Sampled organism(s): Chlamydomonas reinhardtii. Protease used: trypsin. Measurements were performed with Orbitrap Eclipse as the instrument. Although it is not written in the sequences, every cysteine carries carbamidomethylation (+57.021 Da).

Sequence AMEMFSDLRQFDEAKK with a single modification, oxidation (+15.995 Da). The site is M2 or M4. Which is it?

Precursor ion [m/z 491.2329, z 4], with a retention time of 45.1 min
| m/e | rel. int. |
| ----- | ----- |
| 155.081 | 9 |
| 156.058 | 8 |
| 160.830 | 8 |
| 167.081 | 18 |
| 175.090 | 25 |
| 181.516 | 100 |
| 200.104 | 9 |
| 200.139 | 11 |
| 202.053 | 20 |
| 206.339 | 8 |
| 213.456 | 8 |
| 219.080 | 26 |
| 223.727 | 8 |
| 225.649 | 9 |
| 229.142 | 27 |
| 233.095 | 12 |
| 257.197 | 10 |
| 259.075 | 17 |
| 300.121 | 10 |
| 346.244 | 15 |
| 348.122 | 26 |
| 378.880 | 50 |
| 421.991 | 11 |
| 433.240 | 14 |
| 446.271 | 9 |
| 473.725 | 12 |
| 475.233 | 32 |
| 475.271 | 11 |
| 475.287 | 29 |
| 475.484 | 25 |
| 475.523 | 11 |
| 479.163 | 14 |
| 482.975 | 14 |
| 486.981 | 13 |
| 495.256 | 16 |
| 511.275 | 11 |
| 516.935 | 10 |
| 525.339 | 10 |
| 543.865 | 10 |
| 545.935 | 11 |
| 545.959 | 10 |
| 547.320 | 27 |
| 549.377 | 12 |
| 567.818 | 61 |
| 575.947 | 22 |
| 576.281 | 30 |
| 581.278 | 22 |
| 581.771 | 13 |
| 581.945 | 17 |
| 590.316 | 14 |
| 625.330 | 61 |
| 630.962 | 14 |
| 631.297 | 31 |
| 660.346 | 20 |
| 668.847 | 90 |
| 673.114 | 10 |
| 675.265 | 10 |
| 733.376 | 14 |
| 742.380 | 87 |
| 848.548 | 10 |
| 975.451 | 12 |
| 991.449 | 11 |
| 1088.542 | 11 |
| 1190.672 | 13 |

What is seen for b2 at 219.080, b3 at 348.122 and y14+++ at 581.945 fits M2 and does not fit M4. M2 bears the modification, and the peptide is AM[+15.9949]EMFSDLRQFDEAKK.

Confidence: very strong
Matched peaks:
668.847  y11++
742.380  y12++
567.818  y9++
625.330  y10++
378.880  y9+++
475.233  precursor-CH4SO++++
631.297  y15+++ M+1
475.287  y4
229.142  y4-H2O++
348.122  b3
219.080  b2
475.484  precursor-CH4SO++++ M+1
581.945  y14+++
495.256  y12+++
346.244  y3
590.316  y5
479.163  b4
733.376  y12-H2O++
630.962  y15+++
486.981  precursor-NH3++++
200.139  int AK
511.275  y8++
257.197  y2-H2O
155.081  b2-CH4SO